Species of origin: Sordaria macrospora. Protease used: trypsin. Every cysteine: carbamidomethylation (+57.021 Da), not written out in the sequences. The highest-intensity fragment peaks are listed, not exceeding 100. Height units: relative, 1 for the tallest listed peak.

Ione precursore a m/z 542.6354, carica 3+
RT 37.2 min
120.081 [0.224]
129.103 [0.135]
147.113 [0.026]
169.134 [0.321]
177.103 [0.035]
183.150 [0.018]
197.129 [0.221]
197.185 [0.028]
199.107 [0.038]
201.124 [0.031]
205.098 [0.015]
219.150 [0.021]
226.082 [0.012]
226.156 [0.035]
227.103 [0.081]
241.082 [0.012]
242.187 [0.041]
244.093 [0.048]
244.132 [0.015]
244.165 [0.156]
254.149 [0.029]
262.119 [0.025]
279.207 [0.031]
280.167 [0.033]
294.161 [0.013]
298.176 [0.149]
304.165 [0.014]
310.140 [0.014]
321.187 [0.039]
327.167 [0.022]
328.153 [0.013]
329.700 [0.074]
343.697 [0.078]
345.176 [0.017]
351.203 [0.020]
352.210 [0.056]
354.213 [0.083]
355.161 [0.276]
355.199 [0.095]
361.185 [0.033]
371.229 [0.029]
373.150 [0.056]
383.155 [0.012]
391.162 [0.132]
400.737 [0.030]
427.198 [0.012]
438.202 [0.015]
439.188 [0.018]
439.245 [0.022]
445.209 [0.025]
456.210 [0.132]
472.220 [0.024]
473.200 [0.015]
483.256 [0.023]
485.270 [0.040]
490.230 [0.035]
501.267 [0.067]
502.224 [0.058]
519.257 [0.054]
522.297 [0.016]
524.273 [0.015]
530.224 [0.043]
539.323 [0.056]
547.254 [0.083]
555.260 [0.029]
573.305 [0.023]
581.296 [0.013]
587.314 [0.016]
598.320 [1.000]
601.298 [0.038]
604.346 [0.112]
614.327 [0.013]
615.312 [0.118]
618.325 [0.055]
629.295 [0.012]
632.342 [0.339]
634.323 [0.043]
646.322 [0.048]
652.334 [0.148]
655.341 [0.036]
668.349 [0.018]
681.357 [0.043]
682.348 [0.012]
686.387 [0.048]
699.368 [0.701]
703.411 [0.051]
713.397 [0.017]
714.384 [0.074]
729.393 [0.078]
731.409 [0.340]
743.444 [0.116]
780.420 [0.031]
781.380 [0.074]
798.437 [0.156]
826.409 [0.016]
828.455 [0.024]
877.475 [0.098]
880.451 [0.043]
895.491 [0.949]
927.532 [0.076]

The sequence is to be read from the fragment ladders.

The precursor sits at m/z 542.6354 with charge 3+, so the neutral mass is 1624.884 Da.

The y ions, taken from the C-terminus, build up from water plus a proton (19.018):
y1 147.113: +128.095 = K
y2 244.165: +97.052 = P
y4 501.267: +257.102 = possibly A + W, or C(+57.02) + P, or E + Q
y5 598.320: +97.053 = P
y6 699.368: +101.048 = T
y7 798.437: +99.069 = V
y8 895.491: +97.054 = P
Going from the last y ion to the whole peptide (MH+): 730.40 = residues not identified by this step

Take a proton (1.007) as the start and read the b series from the N-terminus:
b2 242.187: +241.180 = possibly K + L/I
b3 371.229: +129.042 = E
b4 485.270: +114.041 = N
b5 632.342: +147.072 = F
b6 731.409: +99.067 = V
b7 828.455: +97.046 = P
b8 927.532: +99.077 = V

These singly charged ions give only part of the sequence: (241.180 Da)ENFVPVTP(257.102 Da)PK.

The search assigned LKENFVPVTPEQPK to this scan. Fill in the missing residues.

241.180 = LK (calculated 241.179)
257.102 = EQ (calculated 257.101)
The whole peptide comes to 1624.882 Da, against 1624.884 measured.

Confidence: 99%
Assignments: [(120.081, "immonium F"), (129.103, "y1-H2O+"), (147.113, "y1+"), (169.134, "internal VP-CO"), (197.129, "internal VP"), (199.107, "internal TP"), (201.124, "internal VT"), (226.082, "internal EN-H2O"), (226.156, "y2-H2O+"), (227.103, "internal PE"), (242.187, "b2+"), (244.093, "internal EN"), (244.165, "y2+"), (262.119, "internal NF"), (280.167, "internal PVT-H2O"), (298.176, "internal PVT"), (310.140, "internal TPE-H2O"), (328.153, "internal TPE"), (354.213, "y3-H2O+"), (355.161, "internal PEQ"), (355.199, "y3-NH3+"), (361.185, "internal NFV"), (371.229, "b3+"), (373.150, "internal ENF-H2O"), (391.162, "internal ENF"), (439.245, "y8-H2O++"), (456.210, "internal TPEQ"), (483.256, "y4-H2O+"), (485.270, "b4+"), (490.230, "internal ENFV"), (501.267, "y4+"), (519.257, "internal KENF"), (524.273, "internal PVTPE"), (581.296, "y5-NH3+"), (598.320, "y5+"), (604.346, "a5+"), (614.327, "b5-H2O+"), (615.312, "b5-NH3+"), (632.342, "b5+"), (652.334, "internal PVTPEQ"), (681.357, "y6-H2O+"), (682.348, "y6-NH3+"), (699.368, "y6+"), (703.411, "a6+"), (713.397, "b6-H2O+"), (714.384, "b6-NH3+"), (731.409, "b6+"), (780.420, "y7-H2O+"), (798.437, "y7+"), (828.455, "b7+"), (877.475, "y8-H2O+"), (895.491, "y8+"), (927.532, "b8+")]